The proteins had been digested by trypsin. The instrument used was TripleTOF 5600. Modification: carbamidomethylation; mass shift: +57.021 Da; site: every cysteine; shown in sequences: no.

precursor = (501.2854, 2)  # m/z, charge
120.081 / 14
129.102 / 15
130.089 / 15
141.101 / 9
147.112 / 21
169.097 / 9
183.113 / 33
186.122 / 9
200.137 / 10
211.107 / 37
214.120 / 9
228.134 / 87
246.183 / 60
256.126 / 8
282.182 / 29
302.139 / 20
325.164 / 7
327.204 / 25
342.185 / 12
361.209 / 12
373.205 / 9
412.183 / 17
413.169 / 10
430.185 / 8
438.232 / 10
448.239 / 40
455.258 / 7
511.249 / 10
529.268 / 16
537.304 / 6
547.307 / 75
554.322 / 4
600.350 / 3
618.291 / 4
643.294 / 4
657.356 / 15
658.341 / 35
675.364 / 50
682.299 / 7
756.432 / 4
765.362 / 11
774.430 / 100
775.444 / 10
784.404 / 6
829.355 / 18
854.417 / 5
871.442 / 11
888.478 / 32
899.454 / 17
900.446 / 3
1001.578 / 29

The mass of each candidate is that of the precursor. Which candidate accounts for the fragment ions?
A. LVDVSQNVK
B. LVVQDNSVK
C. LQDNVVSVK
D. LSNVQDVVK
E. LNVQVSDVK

Choose E, LNVQVSDVK. Compare the matched b and y ions: 3 for A, 3 for B, 3 for C, 3 for D and 12 for E.

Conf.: 0.99
Fragment matches: 774.430: y7, 228.134: b2, 547.307: y5, 246.183: y2, 675.364: y6, 448.239: y4, 211.107: b2-NH3, 658.341: y6-NH3, 888.478: y8, 327.204: b3, 147.112: y1, 129.102: y1-H2O, 130.089: y1-NH3, 657.356: y6-H2O, 361.209: y3, 871.442: y8-NH3, 438.232: b4-NH3, 200.137: a2, 214.120: int(NV), 186.122: int(NV-CO), 455.258: b4, 537.304: b5-NH3, 756.432: y7-H2O, 554.322: b5